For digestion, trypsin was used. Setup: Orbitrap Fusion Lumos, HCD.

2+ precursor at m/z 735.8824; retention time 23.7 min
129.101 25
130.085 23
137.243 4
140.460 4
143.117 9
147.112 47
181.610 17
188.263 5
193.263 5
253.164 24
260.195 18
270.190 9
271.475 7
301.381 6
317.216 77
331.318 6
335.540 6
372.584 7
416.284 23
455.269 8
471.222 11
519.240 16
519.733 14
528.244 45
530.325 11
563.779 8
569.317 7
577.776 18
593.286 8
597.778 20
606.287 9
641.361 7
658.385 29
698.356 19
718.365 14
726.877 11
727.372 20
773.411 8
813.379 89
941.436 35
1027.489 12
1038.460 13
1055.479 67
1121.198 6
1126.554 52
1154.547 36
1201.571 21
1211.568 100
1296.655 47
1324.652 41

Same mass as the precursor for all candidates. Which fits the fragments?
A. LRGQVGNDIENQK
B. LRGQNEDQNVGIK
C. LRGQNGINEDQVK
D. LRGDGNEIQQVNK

Best fit: B
b and y ions with a match: 5 for A, 22 for B, 6 for C and 4 for D.

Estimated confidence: 99%
What each peak is:
mz,ion
129.10,y1-18
130.09,y1-17
147.11,y1
253.16,b2-17
260.20,y2
270.19,b2
317.22,y3
416.28,y4
455.27,b4
471.22,b8(2+)
519.24,b9-18(2+)
519.73,b9-17(2+)
528.24,b9(2+)
530.33,y5
563.78,y10-18(2+)
569.32,b5
577.78,b10(2+)
597.78,b11-17(2+)
606.29,b11(2+)
641.36,y6-17
658.39,y6
698.36,b6
726.88,precursor-18(2+)
727.37,precursor-17(2+)
773.41,y7
813.38,b7
941.44,b8
1027.49,a9
1038.46,b9-17
1055.48,b9
1126.55,a10
1154.55,b10
1201.57,y11
1211.57,b11
1296.66,a12
1324.65,b12